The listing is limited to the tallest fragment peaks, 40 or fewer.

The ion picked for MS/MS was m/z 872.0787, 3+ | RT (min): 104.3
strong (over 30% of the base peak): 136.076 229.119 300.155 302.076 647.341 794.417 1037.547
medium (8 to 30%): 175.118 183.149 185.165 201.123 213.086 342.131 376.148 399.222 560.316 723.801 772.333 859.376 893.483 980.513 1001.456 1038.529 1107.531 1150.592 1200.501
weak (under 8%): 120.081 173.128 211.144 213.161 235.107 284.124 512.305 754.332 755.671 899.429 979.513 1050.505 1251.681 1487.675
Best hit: EMHGLGFSPDEYTLGSVFSGSAGLR
Reliability: 90%
Explained intensity: 53% | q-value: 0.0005
Identified fragments:
120.081 → immonium F
136.076 → immonium Y
175.118 → y1
213.086 → internal PD
235.107 → internal FS
342.131 → internal PDE
560.316 → y6
647.341 → y7
723.801 → b13-H2O^2
754.332 → b7-H2O
772.333 → b7
794.417 → y8
859.376 → b8
893.483 → y9
980.513 → y10
1037.547 → y11
1200.501 → b11
1251.681 → y13
Further peaks fit a co-eluting peptide: DLAVLVNDQGVMIDDIGTHIDNSR, 3+, precursor 870.77. Ions: b2 229.119, b3 300.155, b4 399.222, b5 512.305, y8 899.429

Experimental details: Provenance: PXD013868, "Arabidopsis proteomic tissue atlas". The sample is from Arabidopsis thaliana. Recorded for this sample: strain: Columbia-0; genotype: wild type. Enzymatic digestion was performed using trypsin. Acquired on Q Exactive HF with HCD.